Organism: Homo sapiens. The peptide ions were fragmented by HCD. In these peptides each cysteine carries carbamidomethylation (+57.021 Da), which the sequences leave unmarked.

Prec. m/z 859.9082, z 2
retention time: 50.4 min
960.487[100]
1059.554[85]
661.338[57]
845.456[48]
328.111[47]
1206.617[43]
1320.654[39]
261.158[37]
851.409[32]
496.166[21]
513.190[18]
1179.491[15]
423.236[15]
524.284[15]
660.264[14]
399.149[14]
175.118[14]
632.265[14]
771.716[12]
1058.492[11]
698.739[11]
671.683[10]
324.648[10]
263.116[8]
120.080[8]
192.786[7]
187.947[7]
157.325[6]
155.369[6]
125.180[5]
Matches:
1) PDDANFVDAIHTFTR	0.99
Modifications: none; Theoretical neutral mass: 1717.8060 Da; Intensity explained: 76%; Source protein: Hepatic triacylglycerol lipase (LIPC, P11150); Protein positions: 211-225; Precursor neutral mass: 1717.802 Da; Order not shown by the fragments: P1-D3, A9-I10, F13-T14
Identified fragments: 960.49 is y8, 1059.55 is y9, 661.34 is y5, 845.46 is y7, 328.11 is b3, 1206.62 is y10, 1320.65 is y11, 496.17 is b5-NH3, 513.19 is b5, 423.24 is y3, 524.28 is y4, 660.26 is b6, 399.15 is b4, 175.12 is y1, 632.27 is a6, 120.08 is imm. F